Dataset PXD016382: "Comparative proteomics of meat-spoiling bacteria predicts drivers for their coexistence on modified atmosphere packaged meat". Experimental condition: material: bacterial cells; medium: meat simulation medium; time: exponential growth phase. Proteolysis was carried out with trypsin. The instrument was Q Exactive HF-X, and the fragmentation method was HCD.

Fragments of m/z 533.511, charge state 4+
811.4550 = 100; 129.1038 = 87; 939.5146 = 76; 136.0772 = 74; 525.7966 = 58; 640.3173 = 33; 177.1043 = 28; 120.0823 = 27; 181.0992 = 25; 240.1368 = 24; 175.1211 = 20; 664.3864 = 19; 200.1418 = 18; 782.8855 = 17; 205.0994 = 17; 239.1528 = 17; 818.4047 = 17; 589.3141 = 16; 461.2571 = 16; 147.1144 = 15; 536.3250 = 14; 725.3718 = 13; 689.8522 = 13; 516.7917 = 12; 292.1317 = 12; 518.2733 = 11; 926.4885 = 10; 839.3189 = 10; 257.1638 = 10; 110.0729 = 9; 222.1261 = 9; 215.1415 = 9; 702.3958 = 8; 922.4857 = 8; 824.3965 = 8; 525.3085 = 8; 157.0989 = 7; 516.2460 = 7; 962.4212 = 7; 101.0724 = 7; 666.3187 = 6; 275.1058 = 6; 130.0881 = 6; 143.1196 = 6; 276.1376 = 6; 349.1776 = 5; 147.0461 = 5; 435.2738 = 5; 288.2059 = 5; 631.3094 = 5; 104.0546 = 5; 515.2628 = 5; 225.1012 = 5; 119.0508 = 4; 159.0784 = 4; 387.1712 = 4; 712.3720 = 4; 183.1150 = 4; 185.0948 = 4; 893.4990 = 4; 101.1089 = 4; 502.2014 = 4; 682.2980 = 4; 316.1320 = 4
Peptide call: YQGFADAVSEHSHLATQNR - very high, 99%
Mods: none; Formula: C91H135N29O31; Explained intensity: 30%; Bonds covered: 11 of 18; Protein: LacI family DNA-binding transcriptional regulator (KII88_01885, A0AB35FXQ3); Residues the ladder does not order: Y1-Q2, G3-F4, S9-H11, S12-H13, T16-N18
Fragment assignments:
101.0724,Q immonium
110.0729,H immonium
120.0823,F immonium
136.0772,Y immonium
175.1211,y1
275.1058,b2-NH3
276.1376,int. GFA
292.1317,b2
518.2733,y4
589.3141,y5
631.3094,y11-H2O²⁺
640.3173,y11²⁺
689.8522,y12²⁺
702.3958,y6
725.3718,y13²⁺
782.8855,y14²⁺
818.4047,y15²⁺
926.4885,y8
Likely interfering peptide: KQFQTFLR [z=2] - b2 257.1638, y2 288.2059, y3 435.2738, y4 536.3250, y5 664.3864, y6 811.4550, b7 893.4990, y7 939.5146